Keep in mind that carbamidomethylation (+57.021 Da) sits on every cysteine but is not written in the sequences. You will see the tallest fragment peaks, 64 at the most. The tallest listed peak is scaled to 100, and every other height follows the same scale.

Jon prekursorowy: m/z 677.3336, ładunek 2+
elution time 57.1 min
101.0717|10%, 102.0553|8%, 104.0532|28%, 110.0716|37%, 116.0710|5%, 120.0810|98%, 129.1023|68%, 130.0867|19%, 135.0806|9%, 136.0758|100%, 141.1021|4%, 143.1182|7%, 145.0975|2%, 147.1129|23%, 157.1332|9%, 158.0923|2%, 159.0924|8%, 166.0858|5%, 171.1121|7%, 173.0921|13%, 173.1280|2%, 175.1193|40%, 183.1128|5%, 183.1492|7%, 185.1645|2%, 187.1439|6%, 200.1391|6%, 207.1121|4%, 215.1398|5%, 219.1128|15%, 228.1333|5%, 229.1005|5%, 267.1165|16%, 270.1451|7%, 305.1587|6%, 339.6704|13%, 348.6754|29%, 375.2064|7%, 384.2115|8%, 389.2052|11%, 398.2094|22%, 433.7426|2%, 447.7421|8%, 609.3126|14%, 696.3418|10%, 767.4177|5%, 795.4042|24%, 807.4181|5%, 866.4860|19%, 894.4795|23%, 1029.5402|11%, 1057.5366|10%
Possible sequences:
#1 SRIHDSVVYMF | strong, 95%
Chemical formula: C61H92N16O17S
Error: -1.5 ppm
Intensity explained: 58%
Observed mass: 1352.653 Da
Stretches of unproven order: S1-D5
Fragment matches: immonium M = 104.0532, immonium H = 110.0716, immonium F = 120.0810, immonium Y = 136.0758, y1 = 166.0858, b5²⁺ = 305.1587, b6-H2O²⁺ = 339.6704, b6²⁺ = 348.6754, b7-H2O²⁺ = 389.2052, b7²⁺ = 398.2094, b8²⁺ = 447.7421, b5 = 609.3126, b6 = 696.3418, a7 = 767.4177, b7 = 795.4042, a8 = 866.4860, b8 = 894.4795, a9 = 1029.5402, b9 = 1057.5366

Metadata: Origin (species): Arabidopsis thaliana. Sample details: strain: Col-0; material: roots; treatment: naphthyl acetic acid; dose: 5 µM; time: 3 days after treatment (17 days growth); medium: 0.3x Murashige and Skoog, 1% sucrose, liquid; extract: anti-GFP co-immunoprecipitation of crosslinked microsomes. Proteins were proteolysed with trypsin. The experiment used Q Exactive as its mass spectrometer.